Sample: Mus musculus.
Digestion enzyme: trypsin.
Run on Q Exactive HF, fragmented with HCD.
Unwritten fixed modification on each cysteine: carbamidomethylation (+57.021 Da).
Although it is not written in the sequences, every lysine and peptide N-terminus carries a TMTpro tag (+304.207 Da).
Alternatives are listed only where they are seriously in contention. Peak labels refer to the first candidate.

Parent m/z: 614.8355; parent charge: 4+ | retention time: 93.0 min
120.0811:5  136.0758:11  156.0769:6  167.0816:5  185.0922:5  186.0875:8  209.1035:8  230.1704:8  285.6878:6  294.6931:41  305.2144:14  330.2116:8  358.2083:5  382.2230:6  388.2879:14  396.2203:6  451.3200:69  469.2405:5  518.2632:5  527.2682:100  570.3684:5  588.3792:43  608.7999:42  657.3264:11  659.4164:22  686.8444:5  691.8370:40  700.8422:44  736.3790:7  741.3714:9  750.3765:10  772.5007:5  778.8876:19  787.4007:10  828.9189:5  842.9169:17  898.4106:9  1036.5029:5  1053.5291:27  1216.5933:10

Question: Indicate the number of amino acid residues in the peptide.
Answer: It has 16 residues.

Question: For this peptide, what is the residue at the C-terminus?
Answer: K (lysine).

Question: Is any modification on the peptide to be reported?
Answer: No, none.

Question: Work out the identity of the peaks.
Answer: 451.32 (y1 +K), 588.38 (y2 +H), 294.69 (y2(2+)), 659.42 (y3 +A), 330.21 (y3(2+)), 772.50 (y4 +L), 396.22 (b4(2+)), 1053.53 (b6 +FD), 527.27 (b6(2+)), 1216.59 (b7 +Y), 608.80 (b7(2+)), 657.33 (b8(2+) +P), 700.84 (b9(2+) +S), 750.38 (b10(2+) +V), 778.89 (b11(2+) +G), 842.92 (b12(2+) +Q), 570.37 (y2-H2O), 1036.50 (b6-NH3), 518.26 (b6-H2O(2+)), 691.84 (b9-H2O(2+)), 741.37 (b10-H2O(2+)), 167.08 (int(PS-H2O)), 185.09 (int(PS)), 186.09 (int(GQ)), 209.10 (int(AH)), 469.24 (int(PSVGQ)), 120.08 (immonium F), 136.08 (immonium Y), 305.21 (tag ion)

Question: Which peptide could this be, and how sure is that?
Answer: RSNEFDYPSVGQLAHK
Confidence: confident, 99%

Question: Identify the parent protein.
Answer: Integrin beta-2 (Itgb2, P11835), residues 296 to 311.